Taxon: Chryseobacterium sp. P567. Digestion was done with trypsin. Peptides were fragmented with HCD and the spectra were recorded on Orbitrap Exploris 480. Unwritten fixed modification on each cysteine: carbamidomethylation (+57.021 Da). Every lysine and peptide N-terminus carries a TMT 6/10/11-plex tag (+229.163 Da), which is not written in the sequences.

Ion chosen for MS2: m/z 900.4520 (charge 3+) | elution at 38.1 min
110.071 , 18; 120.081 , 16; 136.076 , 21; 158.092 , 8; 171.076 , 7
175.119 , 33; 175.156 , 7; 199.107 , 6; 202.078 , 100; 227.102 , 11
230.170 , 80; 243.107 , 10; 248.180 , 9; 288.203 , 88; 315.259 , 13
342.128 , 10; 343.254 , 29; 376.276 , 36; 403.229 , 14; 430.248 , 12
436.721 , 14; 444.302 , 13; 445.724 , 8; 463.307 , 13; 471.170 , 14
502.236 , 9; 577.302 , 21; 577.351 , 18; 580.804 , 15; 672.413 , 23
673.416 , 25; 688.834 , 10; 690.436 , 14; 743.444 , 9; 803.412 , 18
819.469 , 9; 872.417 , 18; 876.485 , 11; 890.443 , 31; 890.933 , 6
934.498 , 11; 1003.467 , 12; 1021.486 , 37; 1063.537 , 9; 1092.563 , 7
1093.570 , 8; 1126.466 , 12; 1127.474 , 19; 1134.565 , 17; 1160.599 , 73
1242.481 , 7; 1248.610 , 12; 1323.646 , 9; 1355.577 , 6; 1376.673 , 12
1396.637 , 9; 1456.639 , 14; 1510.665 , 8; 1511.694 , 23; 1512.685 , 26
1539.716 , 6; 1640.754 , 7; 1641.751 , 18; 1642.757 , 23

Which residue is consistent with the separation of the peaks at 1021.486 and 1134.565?
Measured gap 113.079 versus residue mass 113.084: a match to leucine or isoleucine (L/I).

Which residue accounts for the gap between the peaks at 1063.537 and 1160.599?
For a gap of 97.062, the match is proline (P), with residue mass 97.053.

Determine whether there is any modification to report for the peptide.
No, none.

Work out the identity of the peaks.
120.081 = imm F, 136.076 = imm Y, 230.170 = tag ion, 342.128 = internal PED, 376.276 = y1, 430.248 = b2, 463.307 = y2, 471.170 = internal PEDE, 577.351 = y3, 580.804 = y8²⁺, 672.413 = y4-H2O, 673.416 = y4-NH3, 690.436 = y4, 803.412 = b5, 819.469 = y5, 890.443 = b6, 934.498 = y6, 1003.467 = b7-H2O, 1021.486 = b7, 1063.537 = y7, 1134.565 = b8, 1160.599 = y8, 1248.610 = b9, 1323.646 = y9, 1376.673 = b10, 1539.716 = b11

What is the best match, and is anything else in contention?
AEFPESMLNQYPEDEINSK (fairly high, 90%)